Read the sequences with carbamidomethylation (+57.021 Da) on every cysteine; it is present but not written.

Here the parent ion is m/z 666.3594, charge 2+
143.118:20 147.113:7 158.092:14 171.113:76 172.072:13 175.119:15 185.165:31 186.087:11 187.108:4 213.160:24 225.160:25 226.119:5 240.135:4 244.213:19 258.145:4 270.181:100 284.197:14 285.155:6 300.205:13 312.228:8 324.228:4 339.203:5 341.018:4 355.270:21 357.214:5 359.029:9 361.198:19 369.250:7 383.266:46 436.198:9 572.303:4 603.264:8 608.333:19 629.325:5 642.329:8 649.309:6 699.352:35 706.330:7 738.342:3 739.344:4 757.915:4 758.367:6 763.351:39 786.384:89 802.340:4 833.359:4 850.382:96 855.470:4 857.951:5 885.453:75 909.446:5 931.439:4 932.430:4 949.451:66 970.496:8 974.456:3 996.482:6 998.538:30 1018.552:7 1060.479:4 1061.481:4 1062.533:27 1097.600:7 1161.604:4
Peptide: VAVIVSGGNVNM[Oxidation]R
Posterior probability: 0.99
Modified residues: oxidation on M12
Calculated mass: 1330.7027 Da
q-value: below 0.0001
Protein's organism: Entamoeba histolytica
Neutral mass: 1330.704 Da
Stretches of unproven order: V1-A2, N9-V10, N11-M12
Assigned peaks: 143.12 a2, 158.09 y1-NH3, 171.11 b2, 172.07 int(GN), 175.12 y1, 185.17 int(VI-CO), 187.11 int(VS), 213.16 int(VI), 270.18 b3, 284.20 int(AVI), 312.23 int(VIV), 355.27 a4, 357.21 int(IVSG), 383.27 b4, 436.20 y3, 572.30 y11-H2O²⁺, 642.33 y6-CH4SO, 649.31 y5, 699.35 y7-CH4SO, 706.33 y6, 763.35 y7, 786.38 y8-CH4SO, 833.36 y8-NH3, 850.38 y8, 885.45 y9-CH4SO, 931.44 y9-H2O, 932.43 y9-NH3, 949.45 y9, 998.54 y10-CH4SO, 1062.53 y10, 1097.60 y11-CH4SO, 1161.60 y11

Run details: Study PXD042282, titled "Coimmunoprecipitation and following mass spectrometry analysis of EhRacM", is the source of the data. The sample comes from Entamoeba histolytica HM-1:IMSS. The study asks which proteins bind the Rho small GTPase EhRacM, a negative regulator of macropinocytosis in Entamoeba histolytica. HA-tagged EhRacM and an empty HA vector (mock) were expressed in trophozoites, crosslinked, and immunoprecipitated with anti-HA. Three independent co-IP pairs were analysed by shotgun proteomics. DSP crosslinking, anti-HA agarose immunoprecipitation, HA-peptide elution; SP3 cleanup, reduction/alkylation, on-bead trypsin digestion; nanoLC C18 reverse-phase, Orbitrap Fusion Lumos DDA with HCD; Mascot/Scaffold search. Conditions of this sample: strain: HM-1:IMSS; material: trophozoites; genotype: HA-EhRacM overexpression; treatment: DSP crosslinking; medium: BIS medium; extract: anti-HA co-immunoprecipitation eluate. Protease used: trypsin. Acquisition instrument: Orbitrap Fusion Lumos.